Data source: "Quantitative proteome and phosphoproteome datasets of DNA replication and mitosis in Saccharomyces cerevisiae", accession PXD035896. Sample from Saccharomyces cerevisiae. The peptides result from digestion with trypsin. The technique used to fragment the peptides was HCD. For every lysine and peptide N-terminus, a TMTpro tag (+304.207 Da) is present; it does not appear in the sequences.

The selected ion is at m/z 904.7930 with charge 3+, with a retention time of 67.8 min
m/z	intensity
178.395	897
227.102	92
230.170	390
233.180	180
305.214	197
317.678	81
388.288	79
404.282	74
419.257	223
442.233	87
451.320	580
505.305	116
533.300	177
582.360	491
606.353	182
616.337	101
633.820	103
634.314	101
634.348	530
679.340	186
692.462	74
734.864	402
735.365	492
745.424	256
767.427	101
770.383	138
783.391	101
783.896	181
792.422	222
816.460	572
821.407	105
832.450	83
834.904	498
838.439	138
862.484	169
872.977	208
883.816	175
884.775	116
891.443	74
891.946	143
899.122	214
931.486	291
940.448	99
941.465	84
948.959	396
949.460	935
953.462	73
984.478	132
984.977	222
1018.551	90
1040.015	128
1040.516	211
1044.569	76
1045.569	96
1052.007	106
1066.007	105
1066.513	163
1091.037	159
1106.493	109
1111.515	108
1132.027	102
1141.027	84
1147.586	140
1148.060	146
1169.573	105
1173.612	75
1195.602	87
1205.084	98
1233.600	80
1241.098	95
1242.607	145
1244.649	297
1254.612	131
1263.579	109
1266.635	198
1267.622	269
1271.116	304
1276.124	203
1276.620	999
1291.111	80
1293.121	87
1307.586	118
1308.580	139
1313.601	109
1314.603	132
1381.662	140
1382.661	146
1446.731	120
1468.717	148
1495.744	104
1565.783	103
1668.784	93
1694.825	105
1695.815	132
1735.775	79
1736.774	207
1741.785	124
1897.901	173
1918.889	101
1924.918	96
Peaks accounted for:
451.32 → y1
816.46 → y4
634.35 → b3
582.36 → y2
1244.65 → y8
931.49 → y5
745.42 → y3
419.26 → b1
899.12 → precursor-NH3+++
1040.52 → y16++ isotope
305.21 → tag ion
606.35 → a3
783.90 → y11++ isotope
533.30 → b2
1468.72 → b11
1382.66 → y9 isotope
1381.66 → y9
1147.59 → b8
1695.82 → y12 isotope
1040.02 → y16++
505.31 → a2
1694.83 → y12
1565.78 → y11
783.39 → y11++
616.34 → b3-H2O
1045.57 → y6 isotope
1018.55 → b7
832.45 → b5
1044.57 → y6
1173.61 → y7
Top hit: NNTPTSVEALDAELDAYMK with a sodium ion in place of a proton (+21.982 Da) (unlocalised)
How sure: good, 90%
Protein: RNA annealing protein YRA2 (YRA2, P36036)
Residues: 184-202
Protein's organism: Saccharomyces cerevisiae